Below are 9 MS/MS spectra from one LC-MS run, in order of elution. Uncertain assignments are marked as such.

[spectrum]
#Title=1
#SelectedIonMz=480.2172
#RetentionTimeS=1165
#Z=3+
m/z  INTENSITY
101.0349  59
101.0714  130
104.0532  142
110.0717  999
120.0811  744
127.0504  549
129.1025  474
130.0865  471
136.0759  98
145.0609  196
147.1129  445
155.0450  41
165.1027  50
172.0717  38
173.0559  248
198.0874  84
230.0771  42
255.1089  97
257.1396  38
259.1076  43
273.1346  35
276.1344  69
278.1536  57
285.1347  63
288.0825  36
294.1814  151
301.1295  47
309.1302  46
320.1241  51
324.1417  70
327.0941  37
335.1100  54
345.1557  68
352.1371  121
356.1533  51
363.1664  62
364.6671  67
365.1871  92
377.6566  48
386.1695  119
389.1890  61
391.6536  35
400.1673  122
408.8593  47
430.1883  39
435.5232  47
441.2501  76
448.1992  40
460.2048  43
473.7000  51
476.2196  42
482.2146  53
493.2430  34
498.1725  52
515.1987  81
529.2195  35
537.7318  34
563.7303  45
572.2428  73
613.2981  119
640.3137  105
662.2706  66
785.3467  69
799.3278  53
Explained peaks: 101.03 b(1), 101.07 immonium Q, 104.05 immonium M, 110.07 immonium H, 120.08 immonium F, 129.10 y(1)-H2O, 130.09 y(1)-NH3, 136.08 immonium Y, 147.11 y(1), 257.14 int. FH-CO, 273.13 int. HY-CO, 276.13 int. FQ, 278.15 y(2), 285.13 int. FH, 301.13 int. HY, 324.14 a(3), 335.11 b(3)-NH3, 345.16 int. FQS-H2O, 352.14 b(3), 363.17 int. FQS, 365.19 y(3), 389.19 y(6)++, 391.65 b(6)-NH3++, 400.17 b(6)++, 408.86 y(9)+++, 448.20 int. HYF, 473.70 b(7)++, 476.22 y(4)-NH3, 493.24 y(4), 498.17 b(4)-NH3, 515.20 b(4), 529.22 b(8)-NH3++, 537.73 b(8)++, 572.24 b(9)-H2O++, 640.31 y(5), 662.27 b(5), 799.33 b(6)
Ranked matches:
  [Carbamyl]-GNHYFHFQSMK, tentative

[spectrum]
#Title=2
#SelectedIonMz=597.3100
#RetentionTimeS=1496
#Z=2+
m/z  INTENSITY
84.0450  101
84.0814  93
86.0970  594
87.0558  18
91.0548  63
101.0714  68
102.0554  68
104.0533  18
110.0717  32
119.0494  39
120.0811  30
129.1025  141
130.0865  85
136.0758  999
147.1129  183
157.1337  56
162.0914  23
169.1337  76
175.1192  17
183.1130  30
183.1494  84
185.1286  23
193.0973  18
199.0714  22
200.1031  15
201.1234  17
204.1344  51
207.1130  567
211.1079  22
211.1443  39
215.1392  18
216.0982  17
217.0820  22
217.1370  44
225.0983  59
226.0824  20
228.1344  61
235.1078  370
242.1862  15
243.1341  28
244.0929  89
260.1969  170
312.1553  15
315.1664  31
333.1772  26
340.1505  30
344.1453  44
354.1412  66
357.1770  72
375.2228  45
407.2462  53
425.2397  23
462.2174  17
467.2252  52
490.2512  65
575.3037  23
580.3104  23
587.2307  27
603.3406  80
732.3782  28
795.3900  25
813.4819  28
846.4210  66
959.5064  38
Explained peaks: 84.08 immonium K-NH3, 86.10 immonium L/I, 87.06 immonium N, 129.10 y(1)-H2O, 130.09 y(1)-NH3, 136.08 immonium Y, 147.11 y(1), 157.13 int. AL-CO, 185.13 int. AL, 207.11 a(2), 215.14 int. Q[Deamidated]I-CO, 216.10 int. NQ[Deamidated]-CO, 228.13 int. LN, 235.11 b(2), 242.19 y(2)-H2O, 243.13 int. Q[Deamidated]I, 244.09 int. NQ[Deamidated], 260.20 y(2), 344.15 int. IDD, 357.18 int. LNQ[Deamidated], 375.22 y(3), 490.25 y(4), 603.34 y(5), 732.38 y(6), 846.42 y(7), 959.51 y(8)
Ranked matches:
  YALNQ[Deamidated]IDDIK, fairly confident

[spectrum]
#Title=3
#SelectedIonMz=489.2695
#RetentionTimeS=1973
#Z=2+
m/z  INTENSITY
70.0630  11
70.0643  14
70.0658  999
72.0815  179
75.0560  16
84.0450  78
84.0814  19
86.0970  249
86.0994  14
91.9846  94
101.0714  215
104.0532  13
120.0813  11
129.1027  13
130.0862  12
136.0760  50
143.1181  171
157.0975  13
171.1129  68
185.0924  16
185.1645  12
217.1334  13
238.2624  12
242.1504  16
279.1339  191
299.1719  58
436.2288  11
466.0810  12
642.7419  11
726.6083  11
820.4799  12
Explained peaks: -
Ranked matches: unknown

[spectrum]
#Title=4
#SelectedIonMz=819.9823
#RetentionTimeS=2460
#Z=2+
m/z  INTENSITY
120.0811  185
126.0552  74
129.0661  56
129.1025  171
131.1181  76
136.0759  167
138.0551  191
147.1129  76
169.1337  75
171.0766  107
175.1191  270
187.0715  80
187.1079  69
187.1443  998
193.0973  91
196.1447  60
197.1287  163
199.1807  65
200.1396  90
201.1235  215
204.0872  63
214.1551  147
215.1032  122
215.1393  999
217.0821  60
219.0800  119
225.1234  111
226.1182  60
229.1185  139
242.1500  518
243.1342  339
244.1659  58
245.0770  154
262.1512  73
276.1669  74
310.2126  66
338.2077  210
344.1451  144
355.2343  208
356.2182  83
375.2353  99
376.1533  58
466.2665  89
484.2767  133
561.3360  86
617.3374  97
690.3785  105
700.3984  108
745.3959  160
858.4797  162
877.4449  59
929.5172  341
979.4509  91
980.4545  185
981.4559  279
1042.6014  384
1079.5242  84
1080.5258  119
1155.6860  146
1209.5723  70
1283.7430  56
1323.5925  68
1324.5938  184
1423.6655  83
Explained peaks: 175.12 y(1), 215.14 a(2), 225.12 b(2)-H2O, 243.13 b(2), 276.17 y(2), 338.21 b(3)-H2O, 355.23 int. ILQ, 356.22 b(3), 375.24 y(3), 466.27 b(4)-H2O, 484.28 b(4), 617.34 y(5), 745.40 y(6), 858.48 y(7), 929.52 y(8), 1042.60 y(9), 1155.69 y(10), 1283.74 y(11)
Ranked matches:
  Q[Deamidated]ILQIIALQNQVTR, fairly confident

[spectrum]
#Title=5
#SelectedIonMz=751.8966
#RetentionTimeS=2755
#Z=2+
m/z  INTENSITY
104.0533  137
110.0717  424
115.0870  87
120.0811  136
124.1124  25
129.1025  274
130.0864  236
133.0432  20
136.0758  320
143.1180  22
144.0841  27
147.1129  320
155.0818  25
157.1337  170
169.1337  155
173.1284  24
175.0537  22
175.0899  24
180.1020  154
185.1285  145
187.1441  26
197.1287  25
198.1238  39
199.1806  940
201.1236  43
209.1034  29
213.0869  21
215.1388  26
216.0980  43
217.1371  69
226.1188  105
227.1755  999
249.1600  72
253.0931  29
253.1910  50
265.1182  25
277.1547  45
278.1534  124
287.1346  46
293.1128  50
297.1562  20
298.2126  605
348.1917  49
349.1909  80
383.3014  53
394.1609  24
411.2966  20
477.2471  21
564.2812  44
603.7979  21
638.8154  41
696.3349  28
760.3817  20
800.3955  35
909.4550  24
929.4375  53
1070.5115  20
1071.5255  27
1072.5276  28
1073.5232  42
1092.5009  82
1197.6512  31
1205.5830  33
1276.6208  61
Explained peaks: 104.05 immonium M, 129.10 y(1)-H2O, 130.09 y(1)-NH3, 136.08 immonium Y, 147.11 y(1), 157.13 int. LA-CO, 173.13 int. IS-CO, 185.13 int. LA, 187.14 int. TI-CO, 197.13 int. TI-H2O, 199.18 a(2), 201.12 int. IS, 215.14 int. TI, 216.10 int. SQ, 227.18 b(2), 249.16 int. LY-CO, 277.15 int. LY, 278.15 y(2), 287.13 int. SQA, 298.21 b(3), 348.19 int. ALY, 349.19 y(3), 383.30 a(4), 411.30 b(4), 477.25 y(4), 564.28 y(5), 638.82 y(11)++, 929.44 y(8), 1092.50 y(9), 1205.58 y(10), 1276.62 y(11)
Ranked matches:
  LLALYETISQAMK and a sodium ion in place of a proton (+21.982 Da), position not fixed by the fragments, fairly confident

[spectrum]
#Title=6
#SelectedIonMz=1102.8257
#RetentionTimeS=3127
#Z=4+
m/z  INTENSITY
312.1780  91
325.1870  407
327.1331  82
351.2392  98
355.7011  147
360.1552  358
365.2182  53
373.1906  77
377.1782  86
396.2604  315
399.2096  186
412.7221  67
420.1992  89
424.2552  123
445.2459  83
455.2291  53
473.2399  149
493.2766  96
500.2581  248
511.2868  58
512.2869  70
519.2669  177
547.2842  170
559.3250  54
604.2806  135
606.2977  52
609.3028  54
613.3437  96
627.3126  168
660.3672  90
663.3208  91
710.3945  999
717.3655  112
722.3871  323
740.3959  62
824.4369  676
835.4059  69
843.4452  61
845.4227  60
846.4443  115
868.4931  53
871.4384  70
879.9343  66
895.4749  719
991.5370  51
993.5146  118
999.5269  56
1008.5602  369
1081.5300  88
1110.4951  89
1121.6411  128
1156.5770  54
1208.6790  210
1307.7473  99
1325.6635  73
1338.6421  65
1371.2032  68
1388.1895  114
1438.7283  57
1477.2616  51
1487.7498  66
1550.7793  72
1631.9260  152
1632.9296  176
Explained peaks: 312.18 y(2), 325.19 int. PVQ, 327.13 b(2), 355.70 y(6)++, 360.16 int. PFD, 365.22 int. PGLP, 373.19 int. MIQ, 396.26 int. KPGL, 399.21 y(3), 412.72 y(7)++, 420.20 int. PAHN, 424.26 int. VPVQ, 455.23 b(3), 473.24 int. LPFD, 500.26 y(4), 511.29 int. PVQVS, 512.29 int. PGLPF, 519.27 int. PAHNV, 604.28 int. PFDIM, 609.30 b(5), 613.34 y(5), 627.31 int. PGLPFD, 710.39 y(6), 717.37 int. PFDIMI, 722.39 b(6), 824.44 y(7), 846.44 y(24)+++, 895.47 y(8), 991.54 y(18)++, 999.53 b(17)++, 1008.56 y(9), 1081.53 b(9), 1121.64 y(10), 1208.68 y(11), 1307.75 y(12), 1325.66 b(11), 1338.64 b(24)++, 1371.20 y(26)++, 1388.19 b(25)++, 1438.73 b(12), 1631.93 y(15), 1632.93 y(15) M+1
Ranked matches:
  YYKPGLPFDIMIQVGFQDGSPAHNVPVQVSLLANPITSHR as its M+2 isotope, fairly confident
  YYKPGLPFDIMIQVGFQDGSPAHN[Deamidated]VPVQVSLLANPITSHR as its M+1 isotope, doubtful
Deamidation and a 13C precursor both add about 1 Da.

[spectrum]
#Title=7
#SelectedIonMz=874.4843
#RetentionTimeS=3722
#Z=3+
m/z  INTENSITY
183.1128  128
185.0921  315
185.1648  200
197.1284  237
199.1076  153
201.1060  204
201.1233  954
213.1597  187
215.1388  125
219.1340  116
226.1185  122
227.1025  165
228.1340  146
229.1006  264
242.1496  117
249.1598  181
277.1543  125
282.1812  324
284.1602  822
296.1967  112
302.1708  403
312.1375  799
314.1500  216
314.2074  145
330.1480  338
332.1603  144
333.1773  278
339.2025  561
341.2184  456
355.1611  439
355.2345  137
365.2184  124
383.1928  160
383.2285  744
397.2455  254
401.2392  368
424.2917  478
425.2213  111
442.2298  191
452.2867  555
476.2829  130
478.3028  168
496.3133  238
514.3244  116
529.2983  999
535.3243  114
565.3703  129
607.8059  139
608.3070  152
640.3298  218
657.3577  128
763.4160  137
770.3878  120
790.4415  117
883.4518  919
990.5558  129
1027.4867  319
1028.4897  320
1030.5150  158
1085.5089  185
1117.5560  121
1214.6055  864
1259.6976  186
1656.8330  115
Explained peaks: 183.11 b(2)-H2O, 185.09 int. PS, 185.16 int. VL-CO, 197.13 int. PV, 199.11 int. PE-CO, 201.11 int. PM-CO, 201.12 b(2), 213.16 int. VL, 215.14 int. TL, 226.12 int. QP, 227.10 int. PE, 229.10 int. PM, 242.15 int. ALG, 282.18 int. LPA, 284.16 b(3)-H2O, 296.20 int. TVL-H2O, 302.17 b(3), 312.14 int. PMT-H2O, 314.15 int. PSF-H2O, 314.21 int. TVL, 330.15 int. PMT, 332.16 int. PSF, 333.18 y(3), 339.20 int. PALG, 355.16 int. PEQ, 355.23 int. ALGL, 383.19 int. PVGE, 383.23 b(4)-H2O, 401.24 b(4), 442.23 y(8)++, 452.29 int. PALGL, 496.31 b(5)-H2O, 514.32 b(5), 529.30 y(5), 607.81 y(11)++, 608.31 int. PEQPVG, 640.33 y(6)-NH3, 657.36 y(6), 883.45 y(8), 1030.52 y(9), 1117.56 y(10), 1214.61 y(11), 1656.83 y(15)
Ranked matches:
  TVTVLPALGLPMTLPSFPEQPVGEK, confident

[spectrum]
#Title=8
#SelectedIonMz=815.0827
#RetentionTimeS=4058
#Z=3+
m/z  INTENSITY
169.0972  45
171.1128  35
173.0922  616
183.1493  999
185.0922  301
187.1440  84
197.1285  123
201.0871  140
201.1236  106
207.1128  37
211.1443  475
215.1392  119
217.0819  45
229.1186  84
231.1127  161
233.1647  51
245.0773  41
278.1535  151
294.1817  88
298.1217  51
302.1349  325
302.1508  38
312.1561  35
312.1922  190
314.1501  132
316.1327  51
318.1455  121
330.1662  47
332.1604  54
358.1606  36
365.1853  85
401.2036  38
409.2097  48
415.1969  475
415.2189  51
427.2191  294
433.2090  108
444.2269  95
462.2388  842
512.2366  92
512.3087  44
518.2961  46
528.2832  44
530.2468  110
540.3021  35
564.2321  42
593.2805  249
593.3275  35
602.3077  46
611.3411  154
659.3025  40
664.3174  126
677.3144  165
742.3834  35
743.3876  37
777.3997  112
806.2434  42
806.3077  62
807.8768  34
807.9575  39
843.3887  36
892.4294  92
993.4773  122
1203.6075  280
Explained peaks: 173.09 b(2), 183.15 int. IP-CO, 185.09 int. PS, 187.14 int. TI-CO, 197.13 int. TI-H2O, 201.09 int. AE, 201.12 int. LD-CO, 211.14 int. IP, 215.14 int. TI, 217.08 int. TD, 229.12 int. LD, 278.15 y(2), 294.18 int. TIP-H2O, 298.12 int. MPS-H2O, 302.13 b(3), 312.16 int. LTD-H2O, 312.19 int. TIP, 316.13 int. MPS, 330.17 int. LTD, 358.16 int. ELD, 365.19 y(3), 401.20 int. TDLA, 415.22 b(4), 427.22 int. PLTD, 444.23 y(4)-H2O, 462.24 y(4), 512.24 b(5)-H2O, 530.25 b(5), 540.30 int. PLTDL, 593.28 y(5), 602.31 y(11)++, 611.34 int. PLTDLA, 659.30 b(6)-H2O, 664.32 y(6), 677.31 b(6), 777.40 y(7), 892.43 y(8), 993.48 y(9), 1203.61 y(11)
Ranked matches:
  TAELDFP[Oxidation]SFTIPLTDLAMPSMK as its M+2 isotope, fairly confident

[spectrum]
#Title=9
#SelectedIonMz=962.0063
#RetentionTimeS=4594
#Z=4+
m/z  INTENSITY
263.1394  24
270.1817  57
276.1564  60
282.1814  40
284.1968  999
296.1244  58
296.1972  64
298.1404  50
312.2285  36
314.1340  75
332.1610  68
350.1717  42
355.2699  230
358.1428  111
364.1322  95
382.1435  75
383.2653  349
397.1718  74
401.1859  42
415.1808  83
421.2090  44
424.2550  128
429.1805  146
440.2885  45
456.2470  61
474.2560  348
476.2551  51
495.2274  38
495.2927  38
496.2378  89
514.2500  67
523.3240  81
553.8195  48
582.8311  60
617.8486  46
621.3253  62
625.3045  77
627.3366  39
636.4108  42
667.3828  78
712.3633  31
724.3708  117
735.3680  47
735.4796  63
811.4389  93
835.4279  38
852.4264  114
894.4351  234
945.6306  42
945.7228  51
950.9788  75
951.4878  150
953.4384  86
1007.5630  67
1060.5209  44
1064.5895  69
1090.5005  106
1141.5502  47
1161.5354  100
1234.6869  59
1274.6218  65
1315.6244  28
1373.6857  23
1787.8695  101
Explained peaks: 263.14 int. VY, 270.18 int. AVV, 276.16 y(2), 284.20 b(3), 296.12 int. PSE-H2O, 296.20 int. VVP, 312.23 int. VLV, 314.13 int. PSE, 332.16 int. VYS-H2O, 350.17 int. VYS, 355.27 a(4), 358.14 int. PEM, 383.27 b(4), 415.18 int. PSET, 424.26 int. PVVQ, 429.18 int. PEMA, 440.29 int. VQVL, 456.25 y(4)-H2O, 474.26 y(4), 514.25 int. PSETV, 523.32 int. PVVQV, 621.33 y(5), 625.30 int. PEMAPV, 627.34 int. PSETVI, 636.41 int. PVVQVL, 735.37 y(6), 811.44 b(8), 894.44 y(16)++, 950.98 y(17)++, 951.49 y(17)++ M+1, 953.44 y(8), 1007.56 b(10), 1090.50 y(9), 1161.54 y(10), 1234.69 b(12), 1274.62 y(11), 1373.69 y(12), 1787.87 y(16)
Ranked matches:
  LAVVPEMAPVVQVLVYSM[Oxidation]LPSETVIAHSMNFPTEK as its M+2 isotope, fairly confident

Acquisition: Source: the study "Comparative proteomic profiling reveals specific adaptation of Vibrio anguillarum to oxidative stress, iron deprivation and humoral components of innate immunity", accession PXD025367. Cultures in LB with 2% salt (LBs20) at 25°C harvested at several OD600 values or grown in M9va with salmon serum; pellet and secretome separated, bead homogenization, TCA precipitation, trypsin digestion, nanoLC-MS/MS on Ultimate 3000 with Q Exactive. The sample: organism: Vibrio anguillarum. Proteins were subjected to digestion with trypsin. Acquisition: HCD on Q Exactive.